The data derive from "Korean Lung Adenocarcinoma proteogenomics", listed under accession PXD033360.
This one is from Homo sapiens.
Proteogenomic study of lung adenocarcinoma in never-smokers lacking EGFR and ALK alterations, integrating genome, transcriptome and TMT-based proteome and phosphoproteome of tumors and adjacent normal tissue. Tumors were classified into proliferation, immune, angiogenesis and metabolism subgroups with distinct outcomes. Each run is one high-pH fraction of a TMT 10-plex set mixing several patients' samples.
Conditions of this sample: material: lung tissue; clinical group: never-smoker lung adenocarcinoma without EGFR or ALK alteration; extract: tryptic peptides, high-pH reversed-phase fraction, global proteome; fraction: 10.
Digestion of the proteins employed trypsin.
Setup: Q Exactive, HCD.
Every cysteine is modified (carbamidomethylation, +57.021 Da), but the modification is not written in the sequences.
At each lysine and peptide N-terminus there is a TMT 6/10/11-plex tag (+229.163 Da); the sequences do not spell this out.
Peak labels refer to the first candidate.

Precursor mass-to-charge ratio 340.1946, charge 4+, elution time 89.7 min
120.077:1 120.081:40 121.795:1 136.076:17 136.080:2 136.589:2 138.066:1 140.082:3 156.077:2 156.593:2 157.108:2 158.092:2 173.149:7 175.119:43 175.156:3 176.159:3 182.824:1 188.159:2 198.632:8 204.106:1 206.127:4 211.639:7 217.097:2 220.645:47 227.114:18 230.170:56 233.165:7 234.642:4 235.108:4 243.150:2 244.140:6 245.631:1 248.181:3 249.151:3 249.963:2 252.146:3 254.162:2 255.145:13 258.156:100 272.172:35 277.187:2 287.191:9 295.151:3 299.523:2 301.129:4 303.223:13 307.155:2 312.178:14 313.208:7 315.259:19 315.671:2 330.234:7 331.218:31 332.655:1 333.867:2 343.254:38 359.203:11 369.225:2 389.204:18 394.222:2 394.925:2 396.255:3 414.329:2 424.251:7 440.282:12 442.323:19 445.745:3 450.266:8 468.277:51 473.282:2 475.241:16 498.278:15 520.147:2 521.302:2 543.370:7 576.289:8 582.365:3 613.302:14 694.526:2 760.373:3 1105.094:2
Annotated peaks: 175.12 -> y(1), 272.17 -> y(2), 136.59 -> y(2)++, 258.16 -> y(4)++, 315.67 -> y(5)++, 389.20 -> y(6)++, 445.75 -> y(7)++, 331.22 -> b(1), 468.28 -> b(2), 234.64 -> b(2)++, 157.11 -> y(1)-H2O, 158.09 -> y(1)-NH3, 254.16 -> y(2)-H2O, 255.15 -> y(2)-NH3, 206.13 -> y(3)-NH3++, 498.28 -> y(4)-NH3, 249.15 -> y(4)-H2O++, 613.30 -> y(5)-NH3, 307.16 -> y(5)-NH3++, 760.37 -> y(6)-NH3, 450.27 -> b(2)-H2O, 303.22 -> a(1), 440.28 -> a(2), 244.14 -> internal SR, 120.08 -> immonium F, 230.17 -> cleaved tag
Proposed peptides: {"THLFDSRPR": 0.99}
Modified residues: only the fixed ones
Formula: C57[13C]4H97N18[15N]O16
Calculated monoisotopic mass: 1356.7465 Da
Explained intensity: 58%
Stretches of unproven order: S6-R7